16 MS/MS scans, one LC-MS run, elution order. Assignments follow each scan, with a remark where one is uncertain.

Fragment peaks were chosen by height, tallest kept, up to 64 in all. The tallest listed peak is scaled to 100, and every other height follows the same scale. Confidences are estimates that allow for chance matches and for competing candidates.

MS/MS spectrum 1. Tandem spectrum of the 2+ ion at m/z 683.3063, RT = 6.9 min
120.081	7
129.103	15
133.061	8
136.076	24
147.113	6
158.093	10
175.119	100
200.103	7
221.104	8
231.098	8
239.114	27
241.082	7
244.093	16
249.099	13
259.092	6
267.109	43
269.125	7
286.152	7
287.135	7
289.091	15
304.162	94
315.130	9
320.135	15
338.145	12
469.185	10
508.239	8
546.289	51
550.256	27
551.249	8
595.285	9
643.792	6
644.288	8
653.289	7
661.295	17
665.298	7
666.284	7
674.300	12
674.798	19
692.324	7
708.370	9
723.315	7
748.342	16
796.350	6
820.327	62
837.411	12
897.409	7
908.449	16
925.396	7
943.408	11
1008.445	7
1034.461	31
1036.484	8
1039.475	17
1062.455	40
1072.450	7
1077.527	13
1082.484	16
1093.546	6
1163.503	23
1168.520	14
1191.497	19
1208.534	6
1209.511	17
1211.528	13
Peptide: HEAMITDLEER, carrying a sodium ion in place of a proton (+21.982 Da) at an undetermined site [0.90]
Protein match: Myosin-9 (MYH9, P35579)
Fragment ions: 158.093 y(1)-NH3, 175.119 y(1), 231.098 int(EE-CO), 239.114 a(2), 241.082 int(EE-H2O), 249.099 b(2)-H2O, 259.092 int(EE), 267.109 b(2), 286.152 y(2)-H2O, 287.135 y(2)-NH3, 304.162 y(2), 320.135 b(3)-H2O, 338.145 b(3), 469.185 b(4), 546.289 y(4), 550.256 y(9)(2+), 674.300 prec-H2O(2+), 674.798 prec-NH3(2+), 820.327 b(7), 1034.461 a(9), 1062.455 b(9), 1082.484 y(9)-NH3, 1163.503 a(10), 1191.497 b(10), 1211.528 y(10)-NH3

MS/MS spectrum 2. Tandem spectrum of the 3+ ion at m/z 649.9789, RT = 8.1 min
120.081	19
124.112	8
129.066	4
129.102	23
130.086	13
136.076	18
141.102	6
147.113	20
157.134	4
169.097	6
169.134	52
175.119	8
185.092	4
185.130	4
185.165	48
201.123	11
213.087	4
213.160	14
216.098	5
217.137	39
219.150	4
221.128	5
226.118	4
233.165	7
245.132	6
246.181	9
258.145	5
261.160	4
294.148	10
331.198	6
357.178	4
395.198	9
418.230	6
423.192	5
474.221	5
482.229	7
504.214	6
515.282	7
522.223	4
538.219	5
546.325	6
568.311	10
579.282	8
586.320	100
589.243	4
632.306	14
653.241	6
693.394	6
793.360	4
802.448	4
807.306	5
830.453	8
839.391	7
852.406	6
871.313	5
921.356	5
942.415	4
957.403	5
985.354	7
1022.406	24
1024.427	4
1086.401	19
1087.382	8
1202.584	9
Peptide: IMGSSNGVDQEHFSNVVK [0.90]
Protein match: Tropomodulin-3 (TMOD3, Q9NYL9)
Stretches of unproven order: I1-M2, G3-V8, D9-E11, S14-V16
Fragment ions: 120.081 imm F, 129.102 y(1)-H2O, 130.086 y(1)-NH3, 147.113 y(1), 217.137 a(2), 245.132 b(2), 246.181 y(2), 546.325 y(5), 693.394 y(6), 830.453 y(7), 852.406 y(16)(2+), 1202.584 y(10)

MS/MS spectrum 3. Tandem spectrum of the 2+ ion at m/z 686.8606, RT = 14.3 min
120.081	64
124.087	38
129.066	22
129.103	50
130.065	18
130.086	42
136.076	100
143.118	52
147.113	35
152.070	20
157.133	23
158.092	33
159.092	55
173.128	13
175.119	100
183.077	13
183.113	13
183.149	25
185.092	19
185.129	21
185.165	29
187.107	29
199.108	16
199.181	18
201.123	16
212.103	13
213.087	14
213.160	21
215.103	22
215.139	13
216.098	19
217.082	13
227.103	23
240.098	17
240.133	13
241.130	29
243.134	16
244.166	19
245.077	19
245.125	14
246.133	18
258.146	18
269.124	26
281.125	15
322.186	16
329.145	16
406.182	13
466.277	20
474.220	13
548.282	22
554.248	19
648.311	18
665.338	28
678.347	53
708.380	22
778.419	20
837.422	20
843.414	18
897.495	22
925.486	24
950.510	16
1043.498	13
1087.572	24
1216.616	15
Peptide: REHLELFWSR [0.99]
Protein match: Clathrin heavy chain 1 (CLTC, Q00610)
Stretches of unproven order: W8-S9
Fragment ions: 120.081 imm F, 158.092 y(1)-NH3, 159.092 imm W, 175.119 y(1), 245.125 y(2)-NH3, 269.124 b(2)-NH3, 406.182 b(3)-NH3, 648.311 b(5)-NH3, 665.338 b(5), 678.347 prec-NH3(2+), 708.380 y(5), 778.419 b(6), 837.422 y(6), 897.495 a(7), 925.486 b(7), 950.510 y(7), 1087.572 y(8), 1216.616 y(9)

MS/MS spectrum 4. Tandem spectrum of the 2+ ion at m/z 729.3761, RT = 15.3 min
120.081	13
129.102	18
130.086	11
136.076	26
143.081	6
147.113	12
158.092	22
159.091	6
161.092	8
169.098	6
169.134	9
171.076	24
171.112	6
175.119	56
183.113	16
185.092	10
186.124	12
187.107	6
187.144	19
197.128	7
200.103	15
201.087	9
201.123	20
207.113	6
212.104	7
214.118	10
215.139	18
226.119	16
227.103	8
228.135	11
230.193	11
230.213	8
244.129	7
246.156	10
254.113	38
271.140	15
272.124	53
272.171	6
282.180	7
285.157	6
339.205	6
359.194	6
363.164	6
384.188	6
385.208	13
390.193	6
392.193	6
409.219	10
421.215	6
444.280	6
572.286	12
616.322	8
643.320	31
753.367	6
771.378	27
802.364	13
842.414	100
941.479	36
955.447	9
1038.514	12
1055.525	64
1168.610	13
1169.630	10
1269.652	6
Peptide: STTLNVAQAYYAR [0.99]
Protein match: Unconventional myosin-Ib (MYO1B, O43795)
Stretches of unproven order: S1-T2
Fragment ions: 136.076 imm Y, 158.092 y(1)-NH3, 161.092 a(2), 171.076 b(2)-H2O, 171.112 int(VA), 175.119 y(1), 186.124 int(NV-CO), 187.144 int(TL-CO), 197.128 int(TL-H2O), 200.103 int(AQ), 214.118 int(NV), 215.139 int(TL), 228.135 int(LN), 246.156 y(2), 271.140 int(AQA), 272.124 b(3)-H2O, 285.157 int(NVA), 363.164 int(QAY), 385.208 b(4)-H2O, 392.193 y(3)-NH3, 409.219 y(3), 572.286 y(4), 643.320 y(5), 771.378 y(6), 842.414 y(7), 941.479 y(8), 1055.525 y(9), 1168.610 y(10), 1269.652 y(11)

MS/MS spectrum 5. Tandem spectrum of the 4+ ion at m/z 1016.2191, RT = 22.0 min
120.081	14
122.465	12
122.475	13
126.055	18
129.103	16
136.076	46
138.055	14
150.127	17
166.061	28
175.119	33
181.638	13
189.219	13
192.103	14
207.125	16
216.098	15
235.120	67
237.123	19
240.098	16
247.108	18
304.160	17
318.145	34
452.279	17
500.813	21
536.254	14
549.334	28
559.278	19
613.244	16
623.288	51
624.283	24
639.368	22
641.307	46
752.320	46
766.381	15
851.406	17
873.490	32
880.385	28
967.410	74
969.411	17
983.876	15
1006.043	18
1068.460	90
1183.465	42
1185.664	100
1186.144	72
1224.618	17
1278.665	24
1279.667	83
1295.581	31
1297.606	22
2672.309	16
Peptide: YTAAPHPLLSLDPHFSHDGTSSGDSSSGGLTSQESTMER as its M+2 isotope [0.90]
Protein match: Signal-induced proliferation-associated 1-like protein 3 (SIPA1L3, O60292)
Stretches of unproven order: Y1-H6, P7-D12, P13-S27, G28-L30, T36-M37
Fragment ions: 120.081 imm F, 136.076 imm Y, 175.119 y(1), 207.125 int(PH-CO), 216.098 int(SQ), 235.120 int(PH), 237.123 a(2), 247.108 b(2)-H2O, 304.160 y(2), 318.145 b(3)-H2O, 536.254 y(4), 623.288 y(5), 639.368 int(PLLSLD), 641.307 b(6), 752.320 y(6), 880.385 y(7), 967.410 y(8), 1068.460 y(9), 1279.667 b(12), 1295.581 y(12)

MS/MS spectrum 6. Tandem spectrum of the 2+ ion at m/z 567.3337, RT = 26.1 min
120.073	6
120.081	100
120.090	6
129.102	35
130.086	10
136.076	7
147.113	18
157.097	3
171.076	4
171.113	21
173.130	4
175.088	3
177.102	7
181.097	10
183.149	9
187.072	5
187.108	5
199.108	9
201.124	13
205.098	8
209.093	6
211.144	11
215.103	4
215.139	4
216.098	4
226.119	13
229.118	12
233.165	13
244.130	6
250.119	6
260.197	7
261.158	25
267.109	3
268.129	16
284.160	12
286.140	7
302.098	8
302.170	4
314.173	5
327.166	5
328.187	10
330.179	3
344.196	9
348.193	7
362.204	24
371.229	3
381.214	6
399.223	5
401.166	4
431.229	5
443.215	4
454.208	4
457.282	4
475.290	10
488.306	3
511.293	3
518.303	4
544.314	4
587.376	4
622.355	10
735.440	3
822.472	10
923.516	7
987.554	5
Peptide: LPTSIFLTNK [0.99]
Protein match: Protein arginine N-methyltransferase 5 (PRMT5, O14744)
Stretches of unproven order: L1-P2
Fragment ions: 120.081 imm F, 129.102 y(1)-H2O, 130.086 y(1)-NH3, 147.113 y(1), 171.113 int(PT-CO), 173.130 int(SI-CO), 181.097 int(PT-H2O), 183.149 a(2), 199.108 int(PT), 201.124 int(SI), 211.144 b(2), 215.139 int(LT), 216.098 int(TN), 244.130 y(2)-NH3, 261.158 y(2), 268.129 int(PTS-H2O), 284.160 int(TSI-H2O), 286.140 int(PTS), 302.170 int(TSI), 330.179 int(SIF-H2O), 344.196 y(3)-H2O, 348.193 int(SIF), 362.204 y(3), 371.229 a(4), 381.214 b(4)-H2O, 399.223 b(4), 457.282 y(4)-H2O, 475.290 y(4), 622.355 y(5), 735.440 y(6), 822.472 y(7), 923.516 y(8), 987.554 b(9)

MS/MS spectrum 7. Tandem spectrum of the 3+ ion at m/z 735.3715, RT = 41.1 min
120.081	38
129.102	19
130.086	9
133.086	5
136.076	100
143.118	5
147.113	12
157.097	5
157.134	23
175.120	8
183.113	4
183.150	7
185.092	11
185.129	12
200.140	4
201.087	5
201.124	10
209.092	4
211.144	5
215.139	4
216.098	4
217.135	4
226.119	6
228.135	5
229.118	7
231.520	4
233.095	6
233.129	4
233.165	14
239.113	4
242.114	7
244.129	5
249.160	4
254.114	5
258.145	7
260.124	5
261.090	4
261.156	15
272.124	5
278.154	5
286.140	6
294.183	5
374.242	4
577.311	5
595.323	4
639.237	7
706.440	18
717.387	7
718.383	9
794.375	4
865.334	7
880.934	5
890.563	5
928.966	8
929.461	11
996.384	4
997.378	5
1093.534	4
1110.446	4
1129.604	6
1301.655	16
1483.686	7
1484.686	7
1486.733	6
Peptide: ALYPSSVGQPFQGAYLEINK + a sodium ion in place of a proton (+21.982 Da) (site open) [0.40]
Fragment ions: 120.081 imm F, 129.102 y(1)-H2O, 130.086 y(1)-NH3, 136.076 imm Y, 147.113 y(1), 157.097 int(VG), 157.134 a(2), 185.092 int(PS), 185.129 b(2), 200.140 int(IN-CO), 226.119 int(QP), 228.135 int(IN), 244.129 y(2)-NH3, 254.114 int(PSS-H2O), 261.156 y(2), 272.124 int(PSS), 374.242 y(3), 718.383 b(7), 928.966 y(17)(2+), 929.461 y(8), 1301.655 y(11), 1486.733 y(13)

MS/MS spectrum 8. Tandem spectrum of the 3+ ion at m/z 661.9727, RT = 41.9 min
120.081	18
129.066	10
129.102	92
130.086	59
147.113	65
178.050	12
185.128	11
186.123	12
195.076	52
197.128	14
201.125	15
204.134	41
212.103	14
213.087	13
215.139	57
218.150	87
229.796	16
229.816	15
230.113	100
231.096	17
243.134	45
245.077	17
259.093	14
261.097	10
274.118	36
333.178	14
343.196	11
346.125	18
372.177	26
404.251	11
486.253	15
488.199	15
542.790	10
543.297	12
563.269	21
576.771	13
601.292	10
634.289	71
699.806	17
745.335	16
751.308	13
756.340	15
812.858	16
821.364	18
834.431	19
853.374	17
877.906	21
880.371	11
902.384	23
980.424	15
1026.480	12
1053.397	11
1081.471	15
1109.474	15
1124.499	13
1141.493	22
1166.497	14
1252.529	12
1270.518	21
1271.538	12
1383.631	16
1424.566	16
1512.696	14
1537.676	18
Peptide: TQLEELEDELQATEDAK, carrying a sodium ion in place of a proton (+21.982 Da) at an undetermined site [0.90]
Fragment ions: 129.102 y(1)-H2O, 130.086 y(1)-NH3, 147.113 y(1), 201.125 y(2)-NH3, 212.103 b(2)-H2O, 213.087 b(2)-NH3, 218.150 y(2), 230.113 b(2), 333.178 y(3), 343.196 b(3), 346.125 int(TED), 372.177 int(LEE), 563.269 y(5), 601.292 b(5), 745.335 y(7)-NH3, 812.858 y(14)-NH3(2+), 821.364 y(14)(2+), 877.906 y(15)(2+), 1026.480 y(9), 1081.471 a(9), 1109.474 b(9), 1141.493 y(10), 1252.529 y(11)-H2O, 1270.518 y(11), 1383.631 y(12), 1512.696 y(13)

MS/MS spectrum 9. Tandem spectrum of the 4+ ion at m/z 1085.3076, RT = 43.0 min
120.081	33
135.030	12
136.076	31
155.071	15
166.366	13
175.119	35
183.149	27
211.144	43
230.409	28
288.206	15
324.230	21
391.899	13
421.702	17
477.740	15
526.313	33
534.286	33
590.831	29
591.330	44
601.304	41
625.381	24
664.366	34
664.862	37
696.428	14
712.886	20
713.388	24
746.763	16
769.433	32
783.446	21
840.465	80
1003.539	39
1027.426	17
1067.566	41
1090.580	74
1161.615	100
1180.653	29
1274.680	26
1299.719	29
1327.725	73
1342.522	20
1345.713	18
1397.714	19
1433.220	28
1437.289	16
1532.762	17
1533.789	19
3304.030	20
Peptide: LLHYRPSAELFPIIVSQDC[Carbamidomethyl]GHEETAQAIASYGSAVTHIR as its M+1 isotope [0.80]; LLHYRPSAELFPIIVSQ[Deamidated]DC[Carbamidomethyl]GHEETAQAIASYGSAVTHIR [0.05]
The extra dalton could be deamidation or an isotope peak.
Protein match: Alpha-1,3-mannosyl-glycoprotein 2-beta-N-acetylglucosaminyltransferase (MGAT1, P26572)
Fragment ions, taking the likeliest candidate: 120.081 imm F, 136.076 imm Y, 175.119 y(1), 183.149 int(PI-CO), 211.144 int(PI), 288.206 y(2), 324.230 int(PII), 526.313 y(4), 534.286 b(9)(2+), 590.831 b(10)(2+), 591.330 b(10)(2+) iso1, 625.381 y(5), 664.366 b(11)(2+), 664.862 y(13)-NH3(2+), 696.428 y(6), 712.886 b(12)(2+), 713.388 b(12)(2+) iso1, 769.433 b(13)(2+), 783.446 y(7), 840.465 y(8), 1003.539 y(9), 1067.566 b(9), 1090.580 y(10), 1161.615 y(11), 1180.653 b(10), 1274.680 y(12), 1299.719 a(11), 1327.725 b(11), 1345.713 y(13)

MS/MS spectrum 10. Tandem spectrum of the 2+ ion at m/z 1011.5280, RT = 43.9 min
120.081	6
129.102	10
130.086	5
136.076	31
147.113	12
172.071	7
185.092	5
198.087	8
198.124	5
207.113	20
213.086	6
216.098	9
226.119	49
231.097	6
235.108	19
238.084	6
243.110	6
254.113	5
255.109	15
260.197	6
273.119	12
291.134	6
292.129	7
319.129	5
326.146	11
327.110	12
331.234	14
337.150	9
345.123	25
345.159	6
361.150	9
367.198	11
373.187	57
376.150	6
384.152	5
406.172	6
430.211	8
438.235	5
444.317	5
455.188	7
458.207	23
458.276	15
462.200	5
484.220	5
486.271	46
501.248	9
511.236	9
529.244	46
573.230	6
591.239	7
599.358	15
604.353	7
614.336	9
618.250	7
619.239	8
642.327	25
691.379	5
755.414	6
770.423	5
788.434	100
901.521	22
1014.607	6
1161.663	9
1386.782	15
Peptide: YAGNTEPQFIIPSC[Carbamidomethyl]IAIK [0.99]
Protein match: Actin-related protein 3 (ACTR3, P61158)
Stretches of unproven order: Y1-A2, T5-E6, P7-Q8
Fragment ions: 120.081 imm F, 129.102 y(1)-H2O, 130.086 y(1)-NH3, 136.076 imm Y, 147.113 y(1), 207.113 a(2), 235.108 b(2), 243.110 int(AGN), 255.109 int(GNT-H2O), 260.197 y(2), 273.119 int(GNT), 292.129 b(3), 327.110 int(PSC[Carbamidomethyl]-H2O), 331.234 y(3), 345.123 int(PSC[Carbamidomethyl]), 345.159 int(C[Carbamidomethyl]IA), 373.187 int(PQF), 406.172 b(4), 444.317 y(4), 458.207 int(IPSC[Carbamidomethyl]), 486.271 int(PQFI), 529.244 int(PSC[Carbamidomethyl]IA), 599.358 int(PQFII), 604.353 y(5), 618.250 b(6)-H2O, 619.239 b(6)-NH3, 642.327 int(PSC[Carbamidomethyl]IAI), 691.379 y(6), 770.423 y(7)-H2O, 788.434 y(7), 901.521 y(8), 1014.607 y(9), 1161.663 y(10), 1386.782 y(12)

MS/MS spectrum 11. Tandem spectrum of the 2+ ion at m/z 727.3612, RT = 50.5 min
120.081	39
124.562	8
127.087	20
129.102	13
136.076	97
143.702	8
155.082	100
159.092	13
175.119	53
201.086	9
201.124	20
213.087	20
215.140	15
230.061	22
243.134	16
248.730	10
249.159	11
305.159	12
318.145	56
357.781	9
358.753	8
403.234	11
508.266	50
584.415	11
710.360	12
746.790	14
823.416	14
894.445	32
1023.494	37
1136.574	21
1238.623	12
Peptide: PGYLEATVDWFR [0.99]
Protein match: Inorganic pyrophosphatase (PPA1, Q15181)
Stretches of unproven order: P1-G2, T7-D9, W10-F11
Fragment ions: 120.081 imm F, 127.087 a(2), 136.076 imm Y, 155.082 b(2), 159.092 imm W, 175.119 y(1), 201.086 int(EA), 201.124 int(TV), 215.140 int(LE-CO), 243.134 int(LE), 305.159 y(2)-NH3, 318.145 b(3), 508.266 y(3), 823.416 y(6), 894.445 y(7), 1023.494 y(8), 1136.574 y(9)

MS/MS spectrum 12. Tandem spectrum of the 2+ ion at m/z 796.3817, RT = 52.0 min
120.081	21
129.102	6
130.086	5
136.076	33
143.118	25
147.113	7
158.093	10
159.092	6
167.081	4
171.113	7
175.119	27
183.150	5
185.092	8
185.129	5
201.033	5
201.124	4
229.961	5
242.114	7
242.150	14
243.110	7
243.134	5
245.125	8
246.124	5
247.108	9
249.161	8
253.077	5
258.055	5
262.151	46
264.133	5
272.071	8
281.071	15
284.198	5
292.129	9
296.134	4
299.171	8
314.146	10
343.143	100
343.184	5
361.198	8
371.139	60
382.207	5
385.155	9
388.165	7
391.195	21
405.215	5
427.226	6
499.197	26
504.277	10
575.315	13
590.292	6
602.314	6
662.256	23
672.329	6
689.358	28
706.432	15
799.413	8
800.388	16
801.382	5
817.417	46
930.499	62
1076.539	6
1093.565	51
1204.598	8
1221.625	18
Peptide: C[Pyro-carbamidomethyl]GGIQYLQNAIESR [0.75]
Fragment ions: 136.076 imm Y, 143.118 int(GI-CO), 158.093 y(1)-NH3, 171.113 int(GI), 175.119 y(1), 185.129 int(AI), 201.033 b(2), 242.150 int(IQ), 243.110 int(QN), 243.134 int(IE), 245.125 y(2)-NH3, 258.055 b(3), 262.151 y(2), 264.133 int(QY-CO), 292.129 int(QY), 299.171 int(GIQ), 314.146 int(QNA), 343.143 a(4), 371.139 b(4), 391.195 y(3), 405.215 int(IQY), 499.197 b(5), 504.277 y(4), 575.315 y(5), 602.314 y(10)-H2O(2+), 662.256 b(6), 672.329 y(6)-NH3, 689.358 y(6), 799.413 y(7)-H2O, 800.388 y(7)-NH3, 817.417 y(7), 930.499 y(8), 1076.539 y(9)-NH3, 1093.565 y(9), 1204.598 y(10)-NH3, 1221.625 y(10)

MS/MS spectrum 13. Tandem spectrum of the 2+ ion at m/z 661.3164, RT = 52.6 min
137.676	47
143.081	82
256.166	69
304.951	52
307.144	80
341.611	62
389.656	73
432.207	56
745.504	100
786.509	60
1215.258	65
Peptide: AALVVDNGSGMC[Carbamidomethyl]K [0.60]
Fragment ions: 143.081 b(2), 256.166 b(3), 307.144 y(2)

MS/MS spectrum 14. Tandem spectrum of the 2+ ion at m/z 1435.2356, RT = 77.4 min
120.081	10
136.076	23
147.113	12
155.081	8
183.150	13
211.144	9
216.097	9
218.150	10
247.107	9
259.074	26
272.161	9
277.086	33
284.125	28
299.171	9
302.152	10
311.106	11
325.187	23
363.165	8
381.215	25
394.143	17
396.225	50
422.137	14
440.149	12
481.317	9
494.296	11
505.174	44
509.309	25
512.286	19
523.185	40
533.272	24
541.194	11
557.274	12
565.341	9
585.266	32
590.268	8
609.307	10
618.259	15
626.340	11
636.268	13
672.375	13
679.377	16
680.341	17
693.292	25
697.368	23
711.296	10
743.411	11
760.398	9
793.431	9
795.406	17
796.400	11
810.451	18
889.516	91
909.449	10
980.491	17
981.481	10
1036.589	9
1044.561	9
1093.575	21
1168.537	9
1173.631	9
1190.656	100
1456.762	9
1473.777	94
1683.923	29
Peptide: EM[Oxidation]YTLGITNFPIPGEPGFPLNAIYAK [0.99]
Protein match: Actin-related protein 2/3 complex subunit 3 (ARPC3, O15145)
Stretches of unproven order: E1-M2, L5-G6, I7-F10, P11-I12, P13-E15, P16-G17, P19-L20
Fragment ions: 120.081 imm F, 136.076 imm Y, 147.113 y(1), 155.081 int(PG), 183.150 int(PI-CO), 211.144 int(PI), 216.097 int(TN), 218.150 y(2), 259.074 b(2)-H2O, 272.161 int(TLG), 277.086 b(2), 284.125 int(PGE), 299.171 int(LNA), 302.152 int(PGF), 311.106 int(M[Oxidation]Y), 325.187 int(PLN), 363.165 int(TNF), 381.215 y(3), 396.225 int(PLNA), 422.137 b(3)-H2O, 440.149 b(3), 494.296 y(4), 509.309 int(PLNAI), 512.286 int(PGFPL), 523.185 b(4)-H2O, 541.194 b(4), 565.341 y(5), 585.266 int(PGEPGF), 636.268 b(5)-H2O, 672.375 int(PLNAIY), 679.377 y(6), 693.292 b(6)-H2O, 711.296 b(6), 889.516 y(8), 1036.589 y(9), 1168.537 b(10)-H2O, 1173.631 y(11)-NH3, 1190.656 y(11), 1456.762 y(14)-NH3, 1473.777 y(14), 1683.923 y(16)

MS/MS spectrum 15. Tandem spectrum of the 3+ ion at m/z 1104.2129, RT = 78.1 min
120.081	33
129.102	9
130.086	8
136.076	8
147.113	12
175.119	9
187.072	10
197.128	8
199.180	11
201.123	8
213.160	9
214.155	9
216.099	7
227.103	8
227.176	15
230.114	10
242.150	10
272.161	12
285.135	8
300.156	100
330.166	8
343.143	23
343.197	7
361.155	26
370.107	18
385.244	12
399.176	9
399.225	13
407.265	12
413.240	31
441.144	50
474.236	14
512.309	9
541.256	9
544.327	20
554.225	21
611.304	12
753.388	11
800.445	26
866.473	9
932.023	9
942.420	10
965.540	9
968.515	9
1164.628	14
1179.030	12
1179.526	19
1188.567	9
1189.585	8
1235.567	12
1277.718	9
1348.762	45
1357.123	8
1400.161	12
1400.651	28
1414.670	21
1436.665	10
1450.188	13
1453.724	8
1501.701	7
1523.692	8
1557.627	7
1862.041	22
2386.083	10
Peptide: ADIIVSELLGSFADNELSPEC[Carbamidomethyl]LDGAQHFLK with a sodium ion in place of a proton (+21.982 Da) (unlocalised) [0.40]
Fragment ions: 120.081 imm F, 129.102 y(1)-H2O, 130.086 y(1)-NH3, 147.113 y(1), 187.072 b(2), 272.161 a(3), 300.156 b(3), 330.166 int(SEL), 385.244 a(4), 407.265 y(3), 413.240 b(4), 512.309 b(5), 544.327 y(4), 800.445 y(7), 1179.030 y(21)(2+), 1179.526 y(21)(2+) iso1, 1188.567 y(10), 1235.567 y(22)(2+), 1400.161 y(25)(2+), 1400.651 y(25)(2+) iso1, 1414.670 y(12), 1453.724 b(14), 1501.701 y(13)

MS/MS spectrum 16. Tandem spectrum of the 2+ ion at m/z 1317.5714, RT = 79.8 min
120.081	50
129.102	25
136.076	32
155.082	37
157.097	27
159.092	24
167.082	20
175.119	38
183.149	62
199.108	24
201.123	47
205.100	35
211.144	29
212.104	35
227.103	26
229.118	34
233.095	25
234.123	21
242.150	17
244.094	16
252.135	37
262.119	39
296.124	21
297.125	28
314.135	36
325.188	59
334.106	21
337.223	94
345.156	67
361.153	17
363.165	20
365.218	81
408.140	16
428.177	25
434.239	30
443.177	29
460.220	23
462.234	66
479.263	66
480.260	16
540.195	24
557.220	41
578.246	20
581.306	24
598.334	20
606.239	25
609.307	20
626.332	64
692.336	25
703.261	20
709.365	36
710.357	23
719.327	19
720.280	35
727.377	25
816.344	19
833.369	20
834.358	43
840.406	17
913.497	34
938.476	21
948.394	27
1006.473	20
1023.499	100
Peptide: NPTDEYLDAM[Oxidation]MNEAPGPINFTMF [0.55]; NPTDEYLDAMM[Oxidation]NEAPGPINFTMF [0.35]
Too few site-determining ions to place the modification firmly.
Protein match: Myosin regulatory light chain 12A (MYL12A, P19105)
Fragment ions, taking the likeliest candidate: 120.081 imm F, 136.076 imm Y, 212.104 b(2), 252.135 int(PGP), 296.124 b(3)-NH3, 297.125 y(2), 314.135 int(PTD), 325.188 int(PIN), 334.106 int(DAM[Oxidation]), 345.156 int(NFT-H2O), 363.165 int(NFT), 365.218 int(PGPI), 408.140 int(DEY), 428.177 b(4), 443.177 int(PTDE), 479.263 int(PGPIN), 540.195 b(5)-NH3, 557.220 b(5), 606.239 int(PTDEY), 626.332 int(PGPINF), 703.261 b(6)-NH3, 719.327 int(PTDEYL), 720.280 b(6), 816.344 b(7)-NH3, 833.369 b(7), 948.394 b(8), 1006.473 y(9)-NH3, 1023.499 y(9)

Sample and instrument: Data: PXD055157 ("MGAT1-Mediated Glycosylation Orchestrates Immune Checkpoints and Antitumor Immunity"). Source organism: Homo sapiens. The proteins underwent trypsin digestion. The fragmentation method was HCD, and the measurements were made on Q Exactive Plus.